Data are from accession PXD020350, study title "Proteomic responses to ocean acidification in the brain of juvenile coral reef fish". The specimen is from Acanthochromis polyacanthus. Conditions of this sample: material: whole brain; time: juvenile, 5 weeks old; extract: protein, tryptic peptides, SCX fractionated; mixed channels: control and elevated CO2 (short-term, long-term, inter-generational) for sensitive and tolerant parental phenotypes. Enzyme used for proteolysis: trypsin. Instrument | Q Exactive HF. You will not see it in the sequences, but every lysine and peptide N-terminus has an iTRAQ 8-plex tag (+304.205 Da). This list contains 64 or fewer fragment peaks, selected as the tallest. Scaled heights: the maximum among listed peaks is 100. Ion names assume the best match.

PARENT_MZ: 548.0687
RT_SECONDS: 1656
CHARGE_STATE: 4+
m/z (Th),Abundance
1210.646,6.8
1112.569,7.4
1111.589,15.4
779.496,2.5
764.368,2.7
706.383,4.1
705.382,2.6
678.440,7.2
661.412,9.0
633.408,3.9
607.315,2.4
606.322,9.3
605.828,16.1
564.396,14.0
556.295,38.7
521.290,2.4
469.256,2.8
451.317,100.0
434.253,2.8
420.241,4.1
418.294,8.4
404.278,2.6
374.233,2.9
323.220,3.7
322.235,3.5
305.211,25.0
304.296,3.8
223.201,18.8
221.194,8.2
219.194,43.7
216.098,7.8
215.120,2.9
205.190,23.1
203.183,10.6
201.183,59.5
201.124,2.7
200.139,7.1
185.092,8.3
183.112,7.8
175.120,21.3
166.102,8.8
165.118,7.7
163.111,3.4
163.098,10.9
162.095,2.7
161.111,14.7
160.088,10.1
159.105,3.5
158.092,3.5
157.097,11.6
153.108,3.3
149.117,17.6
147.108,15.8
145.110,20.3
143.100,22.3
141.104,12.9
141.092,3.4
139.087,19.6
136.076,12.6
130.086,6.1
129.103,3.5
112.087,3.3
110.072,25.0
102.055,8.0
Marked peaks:
112.087 → R-NH3 immonium
305.211 → whole tag
451.317 → y(1)+
556.295 → b(7)++
564.396 → y(2)+
605.828 → b(8)++
661.412 → y(3)-NH3+
678.440 → y(3)+
779.496 → y(4)+
1111.589 → b(7)+
1210.646 → b(8)+
Match: FRGPFSDVVTTNLK - 90%
Mods: only the fixed ones
Explained intensity: 31%
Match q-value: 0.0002
Source protein: VAMP (vesicle-associated membrane protein)-associated protein B and C (A0A3Q1EZH9)
Observed mass: 2188.246 Da
Order taken from the database: F1-D7, V9-T10